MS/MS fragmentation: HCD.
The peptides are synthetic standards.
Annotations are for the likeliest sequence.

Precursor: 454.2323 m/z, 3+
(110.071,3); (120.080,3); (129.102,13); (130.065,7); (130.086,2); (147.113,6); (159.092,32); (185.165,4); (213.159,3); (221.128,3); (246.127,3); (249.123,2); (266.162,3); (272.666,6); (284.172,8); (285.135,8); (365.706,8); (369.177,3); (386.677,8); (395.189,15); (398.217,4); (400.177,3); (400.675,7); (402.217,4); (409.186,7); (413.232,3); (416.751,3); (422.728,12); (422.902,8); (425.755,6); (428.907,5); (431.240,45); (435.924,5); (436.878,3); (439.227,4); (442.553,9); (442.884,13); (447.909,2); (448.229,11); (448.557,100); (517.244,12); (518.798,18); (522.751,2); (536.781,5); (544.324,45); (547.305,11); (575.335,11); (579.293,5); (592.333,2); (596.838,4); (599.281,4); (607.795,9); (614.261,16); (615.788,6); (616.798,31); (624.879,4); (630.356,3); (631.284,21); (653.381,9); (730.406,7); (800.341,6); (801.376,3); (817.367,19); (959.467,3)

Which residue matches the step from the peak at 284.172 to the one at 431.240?
The gap is 147.068, which matches phenylalanine (F), residue mass 147.068.

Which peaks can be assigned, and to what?
110.071 = immonium H | 120.080 = immonium F | 129.102 = y1-H2O+ | 130.086 = y1-NH3+ | 147.113 = y1+ | 159.092 = immonium W | 266.162 = y2-H2O+ | 272.666 = y4++ | 284.172 = y2+ | 285.135 = FH internal | 365.706 = y5++ | 398.217 = LFH internal | 400.177 = b6-H2O++ | 400.675 = b6-NH3++ | 402.217 = b3+ | 409.186 = b6++ | 413.232 = y3-H2O+ | 422.728 = y6++ | 431.240 = y3+ | 448.229 = parent-H2O+++ | 448.557 = parent-NH3+++ | 517.244 = b4+ | 536.781 = y8++ | 544.324 = y4+ | 599.281 = b9-NH3++ | 607.795 = b9++ | 614.261 = b5-NH3+ | 616.798 = y9++ | 631.284 = b5+ | 730.406 = y5+ | 800.341 = b6-NH3+ | 817.367 = b6+ | 959.467 = y7+

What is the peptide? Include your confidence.
1. KC(+57.02)IDNWLFHK: very high, 99%

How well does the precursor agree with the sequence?
The calculated m/z equals 454.2325; accordingly, the error equals -0.5 ppm.

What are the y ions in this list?
y1, y2, y3, y4, y5, y6, y7, y8 and y9.